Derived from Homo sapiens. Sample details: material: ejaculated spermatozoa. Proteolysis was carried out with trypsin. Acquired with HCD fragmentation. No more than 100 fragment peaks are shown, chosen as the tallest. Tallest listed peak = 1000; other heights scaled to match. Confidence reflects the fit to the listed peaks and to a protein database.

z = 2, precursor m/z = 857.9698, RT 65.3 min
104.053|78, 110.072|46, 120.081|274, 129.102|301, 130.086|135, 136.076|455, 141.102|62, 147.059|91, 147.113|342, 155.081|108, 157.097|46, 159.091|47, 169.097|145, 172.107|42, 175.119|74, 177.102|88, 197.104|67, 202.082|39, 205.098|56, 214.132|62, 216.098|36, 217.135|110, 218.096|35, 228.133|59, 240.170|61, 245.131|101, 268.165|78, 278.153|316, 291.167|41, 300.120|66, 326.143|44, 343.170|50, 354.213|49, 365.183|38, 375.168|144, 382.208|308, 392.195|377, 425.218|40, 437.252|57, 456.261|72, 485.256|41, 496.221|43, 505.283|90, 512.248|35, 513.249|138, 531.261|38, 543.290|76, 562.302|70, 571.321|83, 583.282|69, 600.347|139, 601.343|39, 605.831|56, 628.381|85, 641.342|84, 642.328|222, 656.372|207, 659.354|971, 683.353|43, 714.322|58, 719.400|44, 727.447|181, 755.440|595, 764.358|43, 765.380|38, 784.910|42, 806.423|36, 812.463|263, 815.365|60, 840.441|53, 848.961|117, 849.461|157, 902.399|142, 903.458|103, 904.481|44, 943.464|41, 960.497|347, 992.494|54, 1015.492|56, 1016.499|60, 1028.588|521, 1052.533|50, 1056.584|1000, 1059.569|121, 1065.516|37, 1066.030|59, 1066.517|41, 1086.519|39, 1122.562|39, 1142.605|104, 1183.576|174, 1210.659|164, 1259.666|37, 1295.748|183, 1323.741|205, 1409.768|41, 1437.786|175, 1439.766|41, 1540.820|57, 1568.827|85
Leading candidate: GRELSLVGPFPGLNMK 0.99
Elemental formula: C77H127N21O21S
Monoisotopic mass: 1713.9236 Da
Precursor error: +0.8 ppm
Matched intensity: 72%
Residues the ladder does not order: G1-R2
Annotated peaks:
mz,ion
147.113,y1
278.153,y2
392.195,y3
505.283,y4
562.302,y5
659.354,y6
806.423,y7
960.497,y9
1059.569,y10
214.132,b2
343.170,b3
456.261,b4
543.290,b5
656.372,b6
755.440,b7
812.463,b8
1056.584,b10
1210.659,b12
605.831,b12 2+
1323.741,b13
1437.786,b14
719.400,b14 2+
1568.827,b15
784.910,b15 2+
129.102,y1-H2O
130.086,y1-NH3
375.168,y3-NH3
642.328,y6-NH3
943.464,y9-NH3
197.104,b2-NH3
326.143,b3-NH3
628.381,a6
727.447,a7
1028.588,a10
1295.748,a13
848.961,p-H2O 2+
849.461,p-NH3 2+
155.081,int. GP
157.097,int. VG
217.135,int. PF-CO
228.133,int. LN
245.131,int. PF
268.165,int. PGL
382.208,int. PGLN
513.249,int. PGLNM
104.053,Imm-M
120.081,Imm-F